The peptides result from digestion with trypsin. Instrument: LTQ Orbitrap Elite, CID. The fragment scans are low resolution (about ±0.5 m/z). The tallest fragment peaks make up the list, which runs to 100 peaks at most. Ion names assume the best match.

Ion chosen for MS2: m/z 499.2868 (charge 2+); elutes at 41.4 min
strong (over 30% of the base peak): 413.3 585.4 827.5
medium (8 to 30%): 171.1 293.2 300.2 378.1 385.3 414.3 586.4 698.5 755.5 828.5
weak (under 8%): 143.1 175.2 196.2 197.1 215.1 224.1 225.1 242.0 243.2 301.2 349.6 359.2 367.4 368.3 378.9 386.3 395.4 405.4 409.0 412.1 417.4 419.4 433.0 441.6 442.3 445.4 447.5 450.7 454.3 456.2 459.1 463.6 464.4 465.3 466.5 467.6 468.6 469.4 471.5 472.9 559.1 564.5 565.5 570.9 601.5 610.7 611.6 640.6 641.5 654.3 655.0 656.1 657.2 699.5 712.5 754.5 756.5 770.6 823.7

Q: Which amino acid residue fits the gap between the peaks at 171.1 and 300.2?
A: Taking the difference yields 129.1, in agreement with glutamate (E), residue mass 129.0.

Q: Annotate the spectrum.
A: 585.4: y5 | 413.3: b4 | 827.5: y7 | 586.4: y5 13C | 300.2: b3 | 698.5: y6 | 385.3: a4 | 828.5: y7 13C | 414.3: b4 13C | 293.2: y5^2 | 171.1: b2 | 699.5: y6 13C | 143.1: a2

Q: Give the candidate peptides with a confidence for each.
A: AVEIPEAIR, probability 0.99